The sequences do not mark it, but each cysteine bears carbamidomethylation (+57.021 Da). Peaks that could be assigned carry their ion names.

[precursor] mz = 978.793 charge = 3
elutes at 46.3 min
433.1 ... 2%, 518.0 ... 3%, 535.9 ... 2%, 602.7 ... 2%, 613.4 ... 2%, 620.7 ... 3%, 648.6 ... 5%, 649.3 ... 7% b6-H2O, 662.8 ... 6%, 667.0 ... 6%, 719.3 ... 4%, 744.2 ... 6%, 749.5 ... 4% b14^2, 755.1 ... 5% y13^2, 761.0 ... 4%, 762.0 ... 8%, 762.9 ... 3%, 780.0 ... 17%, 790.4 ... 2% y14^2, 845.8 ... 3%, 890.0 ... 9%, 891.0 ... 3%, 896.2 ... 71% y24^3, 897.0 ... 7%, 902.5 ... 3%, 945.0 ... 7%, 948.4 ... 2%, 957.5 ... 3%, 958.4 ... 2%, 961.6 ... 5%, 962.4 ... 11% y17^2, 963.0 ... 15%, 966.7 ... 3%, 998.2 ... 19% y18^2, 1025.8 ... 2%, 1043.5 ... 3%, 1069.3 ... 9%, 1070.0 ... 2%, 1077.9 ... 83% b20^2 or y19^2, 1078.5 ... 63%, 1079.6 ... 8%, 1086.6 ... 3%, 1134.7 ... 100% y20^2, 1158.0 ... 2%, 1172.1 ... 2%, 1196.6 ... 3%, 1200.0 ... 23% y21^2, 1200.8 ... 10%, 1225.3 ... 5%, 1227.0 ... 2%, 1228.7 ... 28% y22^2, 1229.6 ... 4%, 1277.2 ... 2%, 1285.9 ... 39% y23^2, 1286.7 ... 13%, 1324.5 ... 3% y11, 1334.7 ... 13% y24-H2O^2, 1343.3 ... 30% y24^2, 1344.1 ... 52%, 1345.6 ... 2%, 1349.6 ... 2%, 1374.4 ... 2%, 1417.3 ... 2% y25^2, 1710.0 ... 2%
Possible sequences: {"TFDN[Deamidated]GMICASEQAAIVDSEIYDEVKK": "90%"}
Modified residues: deamidation on N4
Intensity explained: 57%
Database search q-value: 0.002
Protein match: Aldehyde-alcohol dehydrogenase (C8U37_1337, A0A2T5I843)
Protein's organism: Trichococcus patagoniensis
Precursor neutral mass: 2933.357 Da
Stretches of unproven order: I7-C8, S10-Q12, V16-K26

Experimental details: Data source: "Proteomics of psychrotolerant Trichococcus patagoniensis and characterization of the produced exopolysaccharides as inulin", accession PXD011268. The sample originates from Trichococcus patagoniensis. Sample conditions: strain: DSM 18806T; material: cells; treatment: growth at 30 °C; extract: French press lysate, in-gel tryptic digest; fraction: gel slice a. Peptides were generated by digestion with trypsin. Instrument = LTQ Orbitrap; fragmentation = CID. Fragments were measured at unit resolution, so match them within 0.5 m/z.